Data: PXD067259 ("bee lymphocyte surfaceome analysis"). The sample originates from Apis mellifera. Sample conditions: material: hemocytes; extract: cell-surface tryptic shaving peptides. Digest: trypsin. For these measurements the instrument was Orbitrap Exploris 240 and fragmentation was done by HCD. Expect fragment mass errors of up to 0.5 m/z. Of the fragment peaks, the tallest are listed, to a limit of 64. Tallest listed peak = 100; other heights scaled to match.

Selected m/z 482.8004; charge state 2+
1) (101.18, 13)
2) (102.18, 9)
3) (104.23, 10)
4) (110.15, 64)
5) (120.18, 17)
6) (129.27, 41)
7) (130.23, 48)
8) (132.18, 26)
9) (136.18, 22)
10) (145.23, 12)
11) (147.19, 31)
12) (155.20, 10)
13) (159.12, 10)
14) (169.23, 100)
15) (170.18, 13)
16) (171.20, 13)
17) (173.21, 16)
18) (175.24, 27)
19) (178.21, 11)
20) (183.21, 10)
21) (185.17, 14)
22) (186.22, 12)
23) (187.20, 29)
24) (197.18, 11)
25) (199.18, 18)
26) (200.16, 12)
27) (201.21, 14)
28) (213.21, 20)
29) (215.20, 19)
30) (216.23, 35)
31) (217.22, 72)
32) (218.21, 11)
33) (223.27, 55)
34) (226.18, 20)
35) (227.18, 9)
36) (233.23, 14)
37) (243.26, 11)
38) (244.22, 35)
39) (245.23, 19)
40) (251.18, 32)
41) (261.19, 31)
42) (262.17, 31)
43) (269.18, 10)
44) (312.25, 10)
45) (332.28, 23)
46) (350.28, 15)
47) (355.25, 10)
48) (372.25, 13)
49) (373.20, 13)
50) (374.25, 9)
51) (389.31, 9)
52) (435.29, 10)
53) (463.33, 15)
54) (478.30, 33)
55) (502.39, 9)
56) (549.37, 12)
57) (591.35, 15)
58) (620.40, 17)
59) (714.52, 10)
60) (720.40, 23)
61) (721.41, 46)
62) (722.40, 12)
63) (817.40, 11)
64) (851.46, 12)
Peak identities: 147.19 is y1 | 261.19 is y2 | 389.31 is y3 | 502.39 is y4 | 714.52 is y6 | 251.18 is b2 | 350.28 is b3 | 463.33 is b4 | 129.27 is y1-H2O | 372.25 is y3-NH3 | 233.23 is b2-H2O | 332.28 is b3-H2O | 223.27 is a2
Proposed sequence: HIVILQNK (0.99)
Elemental formula: C44H77N13O11 | Theoretical neutral mass: 963.5866 Da | Mass error: -0.3 ppm | Bond coverage: 6 of 7 | Protein match: protein-synthesizing GTPase (685996, A0A7M7GN54) | Species: Apis mellifera